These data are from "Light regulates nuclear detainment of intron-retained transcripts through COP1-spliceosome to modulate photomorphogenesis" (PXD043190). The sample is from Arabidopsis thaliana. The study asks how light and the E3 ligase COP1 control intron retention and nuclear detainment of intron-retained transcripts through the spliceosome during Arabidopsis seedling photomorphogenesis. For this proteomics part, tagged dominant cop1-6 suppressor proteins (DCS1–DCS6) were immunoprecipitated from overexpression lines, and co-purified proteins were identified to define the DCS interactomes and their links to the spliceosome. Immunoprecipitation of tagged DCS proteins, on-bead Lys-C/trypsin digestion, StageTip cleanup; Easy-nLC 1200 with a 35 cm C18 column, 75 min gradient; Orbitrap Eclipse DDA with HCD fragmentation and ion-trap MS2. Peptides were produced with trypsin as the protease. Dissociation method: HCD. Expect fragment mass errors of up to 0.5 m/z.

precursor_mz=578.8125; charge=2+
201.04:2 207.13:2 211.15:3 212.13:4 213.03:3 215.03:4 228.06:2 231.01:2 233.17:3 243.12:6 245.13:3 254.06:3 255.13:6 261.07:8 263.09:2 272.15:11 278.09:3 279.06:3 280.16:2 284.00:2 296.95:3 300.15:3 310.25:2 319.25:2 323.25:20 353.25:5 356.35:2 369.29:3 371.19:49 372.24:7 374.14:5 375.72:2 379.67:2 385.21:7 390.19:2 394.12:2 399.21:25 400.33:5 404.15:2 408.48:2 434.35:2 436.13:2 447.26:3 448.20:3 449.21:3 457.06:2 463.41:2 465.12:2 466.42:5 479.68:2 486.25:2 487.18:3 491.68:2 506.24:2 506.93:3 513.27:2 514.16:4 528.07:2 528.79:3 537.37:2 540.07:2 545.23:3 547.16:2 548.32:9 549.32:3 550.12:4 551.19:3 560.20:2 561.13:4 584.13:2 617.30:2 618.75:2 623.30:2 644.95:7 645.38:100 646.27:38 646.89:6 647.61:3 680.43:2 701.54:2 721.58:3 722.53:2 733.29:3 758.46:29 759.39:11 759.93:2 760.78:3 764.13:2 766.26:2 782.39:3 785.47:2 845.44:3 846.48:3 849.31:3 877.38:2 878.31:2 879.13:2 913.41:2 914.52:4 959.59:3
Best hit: [Gln->pyro-Glu]-QMGVLPYIPR
ID confidence: confident
Mass error: -0.5 ppm
Measured neutral mass: 1155.610 Da
Residues whose order the peaks leave open: Q1-M2, I8-R10
Explained peaks:
243.12	b2
255.13	y2-17
272.15	y2 or a3
300.15	b3
323.25	y5(2+)
371.19	a4
385.21	y3
399.21	b4
400.33	b4 isotope
548.32	y4
549.32	y4 isotope
645.38	y5
646.27	y5 isotope
758.46	y6
759.39	y6 isotope
914.52	y8